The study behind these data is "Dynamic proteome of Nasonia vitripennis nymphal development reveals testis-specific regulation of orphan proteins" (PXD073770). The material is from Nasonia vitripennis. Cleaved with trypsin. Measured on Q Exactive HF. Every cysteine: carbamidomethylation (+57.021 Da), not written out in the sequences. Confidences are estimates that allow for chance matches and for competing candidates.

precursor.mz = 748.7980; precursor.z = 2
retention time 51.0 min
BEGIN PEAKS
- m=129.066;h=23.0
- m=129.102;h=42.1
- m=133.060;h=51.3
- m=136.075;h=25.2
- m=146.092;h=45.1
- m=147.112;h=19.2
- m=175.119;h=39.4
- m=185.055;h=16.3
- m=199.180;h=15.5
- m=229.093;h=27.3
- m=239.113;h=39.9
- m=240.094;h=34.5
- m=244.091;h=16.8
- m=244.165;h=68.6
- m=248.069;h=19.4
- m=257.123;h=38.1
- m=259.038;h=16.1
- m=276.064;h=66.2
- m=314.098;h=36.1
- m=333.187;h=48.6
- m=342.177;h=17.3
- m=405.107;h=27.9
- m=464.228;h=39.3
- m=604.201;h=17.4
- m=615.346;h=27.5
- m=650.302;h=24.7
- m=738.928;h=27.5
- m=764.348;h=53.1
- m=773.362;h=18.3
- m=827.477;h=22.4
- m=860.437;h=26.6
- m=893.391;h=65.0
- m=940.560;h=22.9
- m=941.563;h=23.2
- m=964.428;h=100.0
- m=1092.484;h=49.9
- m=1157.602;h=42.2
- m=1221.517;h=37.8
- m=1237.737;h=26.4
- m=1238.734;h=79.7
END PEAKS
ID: DCEQAENWMSAR, 99%
Precursor mass error: -0.4 ppm; Matched intensity: 42%; Backbone bonds with an ion: 9 of 11; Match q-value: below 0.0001; Observed mass: 1495.581 Da
Fragment matches:
m/z 175.119: y1
m/z 333.187: y3
m/z 464.228: y4
m/z 650.302: y5
m/z 764.348: y6
m/z 893.391: y7
m/z 964.428: y8
m/z 1092.484: y9
m/z 1221.517: y10
m/z 276.064: b2
m/z 405.107: b3
m/z 604.201: b5
m/z 248.069: a2
m/z 244.091: EN internal